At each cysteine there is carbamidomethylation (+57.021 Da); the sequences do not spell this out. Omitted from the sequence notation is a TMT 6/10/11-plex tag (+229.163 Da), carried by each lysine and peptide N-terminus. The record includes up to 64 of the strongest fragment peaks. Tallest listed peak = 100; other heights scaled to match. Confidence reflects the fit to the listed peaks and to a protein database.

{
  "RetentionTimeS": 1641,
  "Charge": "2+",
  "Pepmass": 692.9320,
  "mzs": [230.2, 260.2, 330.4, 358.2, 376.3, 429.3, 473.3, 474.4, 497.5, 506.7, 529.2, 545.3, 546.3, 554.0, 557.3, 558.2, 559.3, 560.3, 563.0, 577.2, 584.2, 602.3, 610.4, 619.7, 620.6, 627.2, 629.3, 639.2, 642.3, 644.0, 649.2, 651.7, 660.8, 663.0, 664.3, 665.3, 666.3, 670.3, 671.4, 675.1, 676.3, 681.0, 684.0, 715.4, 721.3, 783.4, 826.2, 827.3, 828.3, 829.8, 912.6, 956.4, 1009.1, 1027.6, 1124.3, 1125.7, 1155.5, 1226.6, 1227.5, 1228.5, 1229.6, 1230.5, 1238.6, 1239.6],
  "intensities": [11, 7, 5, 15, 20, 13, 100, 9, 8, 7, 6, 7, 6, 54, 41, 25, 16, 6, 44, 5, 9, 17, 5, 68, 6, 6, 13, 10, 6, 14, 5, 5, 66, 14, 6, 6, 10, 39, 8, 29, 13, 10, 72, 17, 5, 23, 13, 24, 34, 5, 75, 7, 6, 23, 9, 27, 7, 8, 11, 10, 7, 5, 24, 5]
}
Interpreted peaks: a1 330.4, y1 376.3, b2 429.3, y2 473.3, y2 isotope 474.4, a3 529.2, b3 557.3, y3-H2O 584.2, y3 602.3, a4 642.3, b4 670.3, b4 isotope 671.4, precursor-H2O²⁺ 684.0, y4 715.4, b5 783.4, y5 828.3, b6 912.6, y6 956.4, y7 1027.6
Top candidate: QAQILEPK 0.99
Precursor error: +0.2 ppm; Share of listed intensity explained: 44%; Bonds covered: 7 of 7; Protein: Biotin--protein ligase (HLCS, P50747); Organism: Homo sapiens; Measured neutral mass: 1383.849 Da

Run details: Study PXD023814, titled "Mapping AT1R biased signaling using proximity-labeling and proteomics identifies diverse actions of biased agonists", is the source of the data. Species: Homo sapiens. The sample: material: cells (streptavidin-enriched proximity-labeled proteins); genotype: doxycycline-inducible AT1R-APEX overexpression; extract: biotin-streptavidin enrichment; method: TMT multiplexed labeling, Orbitrap. The protease used was trypsin. The method of fragmentation was CID. MS2 resolution: low (0.5 m/z tolerance).